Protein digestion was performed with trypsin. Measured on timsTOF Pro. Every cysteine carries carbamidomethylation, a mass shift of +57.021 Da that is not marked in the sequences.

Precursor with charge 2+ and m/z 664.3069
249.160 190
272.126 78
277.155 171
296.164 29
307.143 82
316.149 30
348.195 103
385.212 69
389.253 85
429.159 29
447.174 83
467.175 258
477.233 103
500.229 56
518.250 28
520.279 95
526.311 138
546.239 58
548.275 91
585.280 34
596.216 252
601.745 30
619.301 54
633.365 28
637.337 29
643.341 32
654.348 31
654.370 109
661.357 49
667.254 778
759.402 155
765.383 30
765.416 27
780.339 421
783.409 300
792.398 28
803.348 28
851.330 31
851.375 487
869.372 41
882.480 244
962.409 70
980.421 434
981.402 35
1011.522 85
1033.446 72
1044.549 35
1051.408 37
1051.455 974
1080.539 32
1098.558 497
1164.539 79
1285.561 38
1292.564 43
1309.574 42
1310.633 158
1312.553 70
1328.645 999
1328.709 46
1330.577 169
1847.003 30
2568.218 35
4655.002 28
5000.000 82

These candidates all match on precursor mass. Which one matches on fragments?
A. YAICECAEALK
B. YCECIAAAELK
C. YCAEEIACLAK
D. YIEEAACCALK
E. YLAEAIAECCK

(E)

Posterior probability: 0.99
Identified fragments:
  307.143 y2
  467.175 y3
  596.216 y4
  667.254 y5
  780.339 y6
  851.375 y7
  980.421 y8
  1051.455 y9
  1164.539 y10
  277.155 b2
  348.195 b3
  477.233 b4
  548.275 b5
  661.357 b6
  962.409 y8-H2O
  1033.446 y9-H2O
  643.341 b6-H2O
  249.160 a2
  520.279 a5
  633.365 a6
  272.126 AEA internal